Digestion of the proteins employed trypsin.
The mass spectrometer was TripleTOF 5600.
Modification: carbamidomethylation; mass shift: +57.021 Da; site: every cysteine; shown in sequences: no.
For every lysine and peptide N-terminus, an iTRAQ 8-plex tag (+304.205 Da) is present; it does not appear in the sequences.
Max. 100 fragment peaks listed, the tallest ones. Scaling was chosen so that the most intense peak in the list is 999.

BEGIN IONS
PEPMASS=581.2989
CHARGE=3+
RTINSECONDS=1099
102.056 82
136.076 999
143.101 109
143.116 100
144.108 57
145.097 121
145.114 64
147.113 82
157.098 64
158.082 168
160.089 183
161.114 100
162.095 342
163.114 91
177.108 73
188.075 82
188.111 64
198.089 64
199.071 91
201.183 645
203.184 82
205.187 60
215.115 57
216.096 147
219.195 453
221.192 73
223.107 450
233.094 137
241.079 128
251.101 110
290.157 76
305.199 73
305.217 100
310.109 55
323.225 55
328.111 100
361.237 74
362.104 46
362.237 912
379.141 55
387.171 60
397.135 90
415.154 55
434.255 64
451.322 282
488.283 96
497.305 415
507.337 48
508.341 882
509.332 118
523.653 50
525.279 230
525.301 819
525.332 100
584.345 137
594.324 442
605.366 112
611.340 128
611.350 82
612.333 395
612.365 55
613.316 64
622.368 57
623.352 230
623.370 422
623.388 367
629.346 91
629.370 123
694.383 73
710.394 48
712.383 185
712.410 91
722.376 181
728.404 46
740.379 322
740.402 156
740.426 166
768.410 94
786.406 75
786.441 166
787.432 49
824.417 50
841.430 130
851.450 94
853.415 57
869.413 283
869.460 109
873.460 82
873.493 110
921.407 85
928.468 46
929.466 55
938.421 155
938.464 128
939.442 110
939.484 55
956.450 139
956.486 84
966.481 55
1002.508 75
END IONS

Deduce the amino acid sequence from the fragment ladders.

For the precursor at m/z 581.2989 in charge state 3+, the neutral mass is 1740.875 Da.

The y series goes from the C-terminus, and its starting value is water plus a proton (19.018):
y1 451.322: +432.304 = K(+304.21)
y2 508.341: +57.019 = G
y3 623.370: +115.029 = D
y4 786.441: +163.071 = Y
y5 873.460: +87.019 = S
y6 1002.508: +129.048 = E
Going from the last y ion to the whole peptide (MH+): 739.37 = an unassigned stretch

Series: b; read from: N-terminus; start: a proton (1.007):
b1 362.237: +361.230 = G with the terminal +304.21
b2 525.301: +163.064 = Y
b3 612.333: +87.032 = S
b4 740.379: +128.046 = Q
b6 956.450: +216.071 = tentatively D + T, or E + S, order unknown

Peptide matched to the spectrum: GYSQESYDGK, computed mass 1740.878 Da.

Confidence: 0.99
Assigned peaks:
102.056,immonium E
136.076,immonium Y
362.237,b1
451.322,y1
497.305,a2
508.341,y2
525.301,b2
584.345,a3
594.324,b3-18
605.366,y3-18
612.333,b3
623.370,y3
722.376,b4-18
740.379,b4
768.410,y4-18
786.441,y4
873.460,y5
928.468,a6
938.464,b6-18
939.442,b6-17
956.450,b6
1002.508,y6